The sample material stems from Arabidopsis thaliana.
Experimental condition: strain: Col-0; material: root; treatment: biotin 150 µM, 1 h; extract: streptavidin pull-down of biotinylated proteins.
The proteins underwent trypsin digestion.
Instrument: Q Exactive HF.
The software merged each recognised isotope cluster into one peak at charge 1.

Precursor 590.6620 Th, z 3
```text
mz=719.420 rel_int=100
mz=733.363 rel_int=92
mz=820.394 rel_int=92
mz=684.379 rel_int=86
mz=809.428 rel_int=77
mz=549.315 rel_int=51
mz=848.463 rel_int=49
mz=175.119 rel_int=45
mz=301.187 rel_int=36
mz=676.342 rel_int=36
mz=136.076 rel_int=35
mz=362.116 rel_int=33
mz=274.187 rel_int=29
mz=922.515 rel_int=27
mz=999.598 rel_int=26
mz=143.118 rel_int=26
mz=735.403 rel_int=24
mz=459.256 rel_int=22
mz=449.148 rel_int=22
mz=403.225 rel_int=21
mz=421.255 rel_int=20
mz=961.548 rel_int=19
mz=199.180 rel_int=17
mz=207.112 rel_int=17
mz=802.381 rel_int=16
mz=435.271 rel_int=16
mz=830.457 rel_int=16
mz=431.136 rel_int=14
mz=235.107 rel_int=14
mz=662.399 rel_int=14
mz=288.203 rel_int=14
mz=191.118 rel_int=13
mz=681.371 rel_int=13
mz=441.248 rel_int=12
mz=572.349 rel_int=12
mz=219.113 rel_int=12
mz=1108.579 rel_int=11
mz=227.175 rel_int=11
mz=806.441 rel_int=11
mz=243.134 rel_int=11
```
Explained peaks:
y(1)	175.119
y(2)	288.203
y(3)	435.271
y(4)	549.315
y(5)	662.399
y(6)	719.420
y(7)	848.463
y(8)	961.548
b(4)	421.255
b(6)	681.371
b(7)	809.428
b(8)	922.515
b(10)	1108.579
y(7)-18	830.457
a(2)	143.118
int. LL-28	199.180
int. LL	227.175
int. LE	243.134
imm Y	136.076
Possible identities:
1. GLLHPYQLEGLNFLR	99%
Modifications: none | Molecular formula: C83H128N22O21 | Error: +1.0 ppm | Share of listed intensity explained: 47% | Bonds covered: 10 of 14 | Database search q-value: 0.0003 | Neutral mass: 1768.964 Da | Residues whose order the peaks leave open: G1-H4, P5-Y6